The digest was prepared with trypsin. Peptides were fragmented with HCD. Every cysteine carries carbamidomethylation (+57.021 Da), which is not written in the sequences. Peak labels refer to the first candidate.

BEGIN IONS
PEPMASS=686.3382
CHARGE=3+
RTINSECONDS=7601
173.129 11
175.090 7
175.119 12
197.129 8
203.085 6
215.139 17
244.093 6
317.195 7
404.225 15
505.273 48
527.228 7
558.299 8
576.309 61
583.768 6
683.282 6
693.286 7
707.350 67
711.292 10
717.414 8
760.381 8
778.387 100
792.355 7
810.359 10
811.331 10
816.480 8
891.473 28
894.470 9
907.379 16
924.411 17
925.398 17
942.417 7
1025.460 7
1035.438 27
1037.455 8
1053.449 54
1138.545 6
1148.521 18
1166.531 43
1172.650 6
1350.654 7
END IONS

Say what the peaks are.
175.119 [y1 +R], 317.195 [y3 +AA], 404.225 [y4 +S], 505.273 [y5 +T], 576.309 [y6 +A], 707.350 [y7 +M], 778.387 [y8 +A], 891.473 [y9 +L], 711.292 [b6], 810.359 [b7 +V], 1053.449 [b9 +DQ], 527.228 [b9(2+)], 1166.531 [b10 +I], 583.768 [b10(2+)], 1350.654 [b12 +LA], 558.299 [y6-H2O], 760.381 [y8-H2O], 693.286 [b6-H2O], 792.355 [b7-H2O], 907.379 [b8-H2O], 1035.438 [b9-H2O], 1148.521 [b10-H2O], 215.139 [a2], 1025.460 [a9], 1138.545 [a10], 175.090 [AM-CO internal], 203.085 [AM internal], 244.093 [DQ internal]

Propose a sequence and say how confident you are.
EIDSEHVDQILAMATSAAR
How sure: very high, 99%

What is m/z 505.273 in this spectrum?
You are looking at y5 at m/z 505.273, which corresponds to the last 5 residues (TSAAR), charge 1+.

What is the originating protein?
Ppx/GppA phosphatase N-terminal domain-containing protein (B9G79_17935, A0A1Z3NCW8, Bdellovibrio bacteriovorus), residues 67 to 85.

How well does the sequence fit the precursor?
Referenced to the computed m/z of 686.3371, the error is +1.6 ppm.